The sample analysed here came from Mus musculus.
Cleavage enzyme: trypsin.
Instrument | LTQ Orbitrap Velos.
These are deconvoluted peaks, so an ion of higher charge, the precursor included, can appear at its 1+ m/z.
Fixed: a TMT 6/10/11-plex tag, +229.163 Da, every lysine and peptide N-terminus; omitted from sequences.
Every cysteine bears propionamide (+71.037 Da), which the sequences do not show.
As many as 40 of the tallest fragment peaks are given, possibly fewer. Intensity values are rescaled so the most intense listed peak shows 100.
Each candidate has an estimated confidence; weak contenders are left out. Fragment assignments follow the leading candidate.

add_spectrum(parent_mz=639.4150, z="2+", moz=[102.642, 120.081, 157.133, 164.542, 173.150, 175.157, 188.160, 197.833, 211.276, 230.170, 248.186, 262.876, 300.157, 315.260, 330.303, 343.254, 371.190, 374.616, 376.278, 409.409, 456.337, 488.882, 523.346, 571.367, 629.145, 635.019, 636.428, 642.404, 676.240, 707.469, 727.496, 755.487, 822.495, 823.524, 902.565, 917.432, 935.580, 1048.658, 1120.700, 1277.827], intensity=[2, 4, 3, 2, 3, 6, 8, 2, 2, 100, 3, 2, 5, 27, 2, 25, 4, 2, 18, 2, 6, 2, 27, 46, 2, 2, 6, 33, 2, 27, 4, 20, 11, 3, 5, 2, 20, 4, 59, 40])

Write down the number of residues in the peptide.
Residue count: 7.

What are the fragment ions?
  120.081 imm(F)
  230.170 whole tag
  300.157 LDA internal
  315.260 a1
  343.254 b1
  376.278 y1
  456.337 b2
  523.346 y2
  571.367 b3
  636.428 y3
  642.404 b4
  707.469 y4
  727.496 a5
  755.487 b5
  822.495 y5
  902.565 b6
  935.580 y6
  1277.827 p

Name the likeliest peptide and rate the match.
ILDAIFK
Certainty: almost certain

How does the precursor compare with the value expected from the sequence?
The calculated value is m/z 639.4153, and the resulting error is -0.5 ppm.